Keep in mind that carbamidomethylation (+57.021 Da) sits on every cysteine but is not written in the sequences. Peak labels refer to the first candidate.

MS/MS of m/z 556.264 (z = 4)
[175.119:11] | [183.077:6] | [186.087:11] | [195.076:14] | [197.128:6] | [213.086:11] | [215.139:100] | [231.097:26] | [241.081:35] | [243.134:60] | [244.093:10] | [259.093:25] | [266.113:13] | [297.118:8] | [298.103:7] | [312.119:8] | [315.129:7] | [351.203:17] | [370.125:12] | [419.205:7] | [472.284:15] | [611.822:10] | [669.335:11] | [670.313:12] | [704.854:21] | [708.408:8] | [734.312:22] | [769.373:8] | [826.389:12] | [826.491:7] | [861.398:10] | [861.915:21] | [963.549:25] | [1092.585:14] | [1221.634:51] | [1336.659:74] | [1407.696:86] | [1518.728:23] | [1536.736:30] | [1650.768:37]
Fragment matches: {"175.119": "y1 +R", "472.284": "y4 +PLS", "826.491": "y7 +TPR", "963.549": "y8 +H", "1092.585": "y9 +E", "1221.634": "y10 +E", "1336.659": "y11 +D", "1407.696": "y12 +A", "1536.736": "y13 +E", "1650.768": "y14 +N", "243.134": "b2 +LE", "708.408": "y6-NH3", "1518.728": "y13-H2O", "215.139": "a2", "186.087": "internal AN", "231.097": "internal EE-CO", "241.081": "internal EE-H2O", "244.093": "internal NE", "259.093": "internal EE", "297.118": "internal EAN-H2O", "315.129": "internal EAN"}
Top candidate: LEEEANEADEEHTPRPLSR (confident)
PTMs: none | Theoretical neutral mass: 2221.0247 Da | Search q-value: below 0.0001 | Taxon: Sordaria macrospora | Observed mass: 2221.027 Da

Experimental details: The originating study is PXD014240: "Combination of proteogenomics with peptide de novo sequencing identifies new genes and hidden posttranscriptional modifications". organism=Sordaria macrospora. Recorded for this sample: strain: R19027 (wild type); genotype: wild type; genome: PRJNA391581; material: mycelium; time: 7 days; medium: BMM liquid medium; method: trypsin digestion, pH 8. Protease: trypsin.